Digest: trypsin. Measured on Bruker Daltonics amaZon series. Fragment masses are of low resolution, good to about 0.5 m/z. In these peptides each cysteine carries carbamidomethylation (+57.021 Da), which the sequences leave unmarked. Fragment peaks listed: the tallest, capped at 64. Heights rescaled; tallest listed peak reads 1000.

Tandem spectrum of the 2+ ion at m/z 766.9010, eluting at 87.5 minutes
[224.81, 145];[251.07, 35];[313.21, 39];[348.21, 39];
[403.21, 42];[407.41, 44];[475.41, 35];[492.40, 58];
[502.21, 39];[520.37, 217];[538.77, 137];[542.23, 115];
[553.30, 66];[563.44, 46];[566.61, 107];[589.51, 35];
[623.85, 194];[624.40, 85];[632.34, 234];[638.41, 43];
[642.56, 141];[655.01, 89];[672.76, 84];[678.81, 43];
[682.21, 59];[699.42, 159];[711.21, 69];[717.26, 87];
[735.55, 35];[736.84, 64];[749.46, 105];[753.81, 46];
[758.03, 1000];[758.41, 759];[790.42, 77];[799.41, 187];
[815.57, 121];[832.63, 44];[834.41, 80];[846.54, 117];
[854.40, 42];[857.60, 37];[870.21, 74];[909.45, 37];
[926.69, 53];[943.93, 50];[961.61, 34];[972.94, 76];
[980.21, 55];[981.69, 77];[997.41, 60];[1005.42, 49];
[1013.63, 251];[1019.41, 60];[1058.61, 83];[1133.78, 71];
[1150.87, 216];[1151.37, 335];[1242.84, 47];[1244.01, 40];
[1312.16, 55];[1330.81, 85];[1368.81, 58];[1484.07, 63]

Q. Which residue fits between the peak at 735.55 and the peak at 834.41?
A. The observed gap, 98.86, agrees with the residue mass of valine (V), 99.07.

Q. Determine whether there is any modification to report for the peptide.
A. No, none to report.

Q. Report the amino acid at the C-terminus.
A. The residue is lysine (K).

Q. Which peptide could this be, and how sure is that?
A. {"LGVIHSQVFGGFSGK": 0.99}

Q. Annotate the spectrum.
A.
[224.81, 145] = none;[251.07, 35] = none;[313.21, 39] = none;[348.21, 39] = none;
[403.21, 42] = none;[407.41, 44] = none;[475.41, 35] = none;[492.40, 58] = a5;
[502.21, 39] = none;[520.37, 217] = b5;[538.77, 137] = none;[542.23, 115] = none;
[553.30, 66] = none;[563.44, 46] = none;[566.61, 107] = none;[589.51, 35] = b6-H2O;
[623.85, 194] = none;[624.40, 85] = none;[632.34, 234] = y12^2;[638.41, 43] = none;
[642.56, 141] = none;[655.01, 89] = none;[672.76, 84] = none;[678.81, 43] = none;
[682.21, 59] = none;[699.42, 159] = y7;[711.21, 69] = none;[717.26, 87] = none;
[735.55, 35] = b7;[736.84, 64] = none;[749.46, 105] = none;[753.81, 46] = none;
[758.03, 1000] = precursor-H2O^2;[758.41, 759] = none;[790.42, 77] = none;[799.41, 187] = none;
[815.57, 121] = none;[832.63, 44] = none;[834.41, 80] = b8;[846.54, 117] = none;
[854.40, 42] = none;[857.60, 37] = none;[870.21, 74] = none;[909.45, 37] = y9-NH3;
[926.69, 53] = y9;[943.93, 50] = none;[961.61, 34] = none;[972.94, 76] = none;
[980.21, 55] = none;[981.69, 77] = b9;[997.41, 60] = none;[1005.42, 49] = none;
[1013.63, 251] = y10;[1019.41, 60] = none;[1058.61, 83] = none;[1133.78, 71] = none;
[1150.87, 216] = y11;[1151.37, 335] = none;[1242.84, 47] = b12;[1244.01, 40] = b12+i;
[1312.16, 55] = none;[1330.81, 85] = none;[1368.81, 58] = b14-H2O;[1484.07, 63] = none

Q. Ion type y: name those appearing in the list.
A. y7, y9, y10, y11 and y12.